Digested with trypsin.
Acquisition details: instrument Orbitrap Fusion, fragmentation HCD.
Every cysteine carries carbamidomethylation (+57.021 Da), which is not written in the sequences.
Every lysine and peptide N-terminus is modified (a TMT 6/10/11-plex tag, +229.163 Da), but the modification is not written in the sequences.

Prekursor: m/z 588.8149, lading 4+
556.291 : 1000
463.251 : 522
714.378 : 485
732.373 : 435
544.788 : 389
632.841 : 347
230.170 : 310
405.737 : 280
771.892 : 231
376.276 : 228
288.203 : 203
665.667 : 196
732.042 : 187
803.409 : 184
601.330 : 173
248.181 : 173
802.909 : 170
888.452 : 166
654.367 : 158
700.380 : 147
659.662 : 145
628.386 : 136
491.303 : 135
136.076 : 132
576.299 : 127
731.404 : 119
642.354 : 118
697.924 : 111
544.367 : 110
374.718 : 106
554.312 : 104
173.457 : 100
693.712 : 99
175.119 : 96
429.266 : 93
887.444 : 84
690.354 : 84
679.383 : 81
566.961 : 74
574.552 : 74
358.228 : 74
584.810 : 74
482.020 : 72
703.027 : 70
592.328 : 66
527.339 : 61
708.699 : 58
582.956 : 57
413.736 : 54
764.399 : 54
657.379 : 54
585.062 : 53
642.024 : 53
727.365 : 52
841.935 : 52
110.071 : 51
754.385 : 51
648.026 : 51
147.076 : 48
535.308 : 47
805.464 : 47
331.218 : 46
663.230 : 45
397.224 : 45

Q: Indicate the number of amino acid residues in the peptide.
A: Peptide length = 15 residues.

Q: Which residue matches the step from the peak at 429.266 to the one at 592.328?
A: The residue mass of tyrosine (Y) is 163.063, which matches the gap of 163.062.

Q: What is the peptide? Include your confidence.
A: QAYRPQDLPEDRYDK, confident, 99%

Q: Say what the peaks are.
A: imm. Y at 136.076, cleaved tag at 230.170, b1 at 358.228, b4++ at 374.718, y1 at 376.276, y4-NH3++ at 397.224, y4++ at 405.737, b2 at 429.266, y5++ at 463.251, y2 at 491.303, b7++ at 544.788, b12+++ at 566.961, y7++ at 576.299, b3 at 592.328, b8++ at 601.330, y8++ at 632.841, y3 at 654.367, b14+++ at 659.662, y9++ at 690.354, b10++ at 714.378, b4-NH3 at 731.404, y10++ at 754.385, b11++ at 771.892, y11++ at 802.909, y11++ 13C at 803.409

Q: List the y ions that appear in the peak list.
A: y1, y2, y3, y4, y5, y7, y8, y9, y10 and y11.

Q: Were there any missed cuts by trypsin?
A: The enzyme failed to cut after R12, giving a count of 1.